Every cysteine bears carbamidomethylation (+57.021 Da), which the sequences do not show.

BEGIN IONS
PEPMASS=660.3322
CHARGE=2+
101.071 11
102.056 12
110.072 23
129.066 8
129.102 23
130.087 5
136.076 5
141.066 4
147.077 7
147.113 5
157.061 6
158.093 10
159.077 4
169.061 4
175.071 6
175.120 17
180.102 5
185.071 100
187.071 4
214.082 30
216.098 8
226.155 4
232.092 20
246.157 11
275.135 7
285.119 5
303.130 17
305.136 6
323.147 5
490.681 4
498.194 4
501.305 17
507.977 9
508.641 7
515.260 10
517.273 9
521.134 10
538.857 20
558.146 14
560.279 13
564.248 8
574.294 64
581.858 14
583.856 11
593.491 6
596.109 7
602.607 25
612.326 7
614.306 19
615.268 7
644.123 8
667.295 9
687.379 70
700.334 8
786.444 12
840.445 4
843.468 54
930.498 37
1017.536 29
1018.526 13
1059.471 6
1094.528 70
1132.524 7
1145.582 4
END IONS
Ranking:
1) SSGASSGVLGGNQAK (99%)
Modifications: none; Formula: C52H90N18O22; Theoretical neutral mass: 1318.6477 Da; Error: +1.6 ppm; Matched intensity: 44%; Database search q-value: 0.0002; Measured neutral mass: 1318.650 Da; Order not shown by the fragments: G11-A14
Explained peaks:
* 147.113 = y1
* 517.273 = y5
* 574.294 = y6
* 687.379 = y7
* 786.444 = y8
* 843.468 = y9
* 930.498 = y10
* 1017.536 = y11
* 1145.582 = y13
* 175.071 = b2
* 232.092 = b3
* 303.130 = b4
* 129.102 = y1-18
* 130.087 = y1-17
* 157.061 = b2-18
* 214.082 = b3-18
* 285.119 = b4-18
* 615.268 = b8-18
* 147.077 = a2
* 275.135 = a4
* 216.098 = internal SGA
* 101.071 = immonium Q

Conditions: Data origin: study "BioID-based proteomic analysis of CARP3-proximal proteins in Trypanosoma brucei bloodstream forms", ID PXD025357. The biological source of the sample is Trypanosoma brucei. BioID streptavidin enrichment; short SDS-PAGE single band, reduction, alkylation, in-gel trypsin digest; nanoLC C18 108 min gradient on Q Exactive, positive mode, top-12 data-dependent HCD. Conditions of this sample: material: cells; time: bloodstream form. Digestion: trypsin. Instrument of acquisition: Q Exactive. Where isotope peaks gave a fragment's charge, it was converted to its singly charged m/z.